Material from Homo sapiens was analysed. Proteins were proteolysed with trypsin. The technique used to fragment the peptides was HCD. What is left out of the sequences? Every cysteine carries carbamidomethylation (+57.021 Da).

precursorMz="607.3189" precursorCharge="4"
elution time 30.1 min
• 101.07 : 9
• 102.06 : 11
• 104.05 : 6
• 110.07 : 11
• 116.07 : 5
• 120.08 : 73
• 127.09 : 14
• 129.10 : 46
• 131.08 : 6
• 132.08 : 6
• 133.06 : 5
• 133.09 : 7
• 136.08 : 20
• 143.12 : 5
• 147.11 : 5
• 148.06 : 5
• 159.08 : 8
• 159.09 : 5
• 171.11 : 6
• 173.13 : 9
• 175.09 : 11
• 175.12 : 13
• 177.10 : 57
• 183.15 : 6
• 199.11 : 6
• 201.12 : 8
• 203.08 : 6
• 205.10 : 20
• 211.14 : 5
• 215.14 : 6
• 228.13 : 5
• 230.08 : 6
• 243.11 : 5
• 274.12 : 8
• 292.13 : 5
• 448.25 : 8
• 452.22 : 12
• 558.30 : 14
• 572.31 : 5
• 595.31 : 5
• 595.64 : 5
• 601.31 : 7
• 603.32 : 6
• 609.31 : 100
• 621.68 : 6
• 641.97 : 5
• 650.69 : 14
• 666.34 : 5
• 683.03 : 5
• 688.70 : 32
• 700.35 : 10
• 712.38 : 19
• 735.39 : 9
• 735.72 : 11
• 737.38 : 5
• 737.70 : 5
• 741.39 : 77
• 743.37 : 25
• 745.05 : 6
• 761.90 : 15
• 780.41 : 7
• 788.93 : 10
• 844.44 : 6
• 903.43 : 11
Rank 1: GFSANSARLPGVSRSGFSSISVSR (probable)
Mods: none | Calculated mass: 2425.2462 Da
Ions assigned:
| m/z | ion |
|---|---|
| 175.12 | y1+ |
| 448.25 | y4+ |
| 735.39 | y7+ |
| 761.90 | y15++ |
| 621.68 | y18+++ |
| 650.69 | y19+++ |
| 688.70 | y20+++ |
| 712.38 | y21+++ |
| 741.39 | y22+++ |
| 205.10 | b2+ |
| 292.13 | b3+ |
| 274.12 | b3-H2O+ |
| 177.10 | a2+ |
| 131.08 | internal SA-CO |
| 159.08 | internal SA |
| 173.13 | internal SI-CO |
| 183.15 | internal LP-CO |
| 201.12 | internal SI |
| 211.14 | internal LP |
| 120.08 | imm(F) |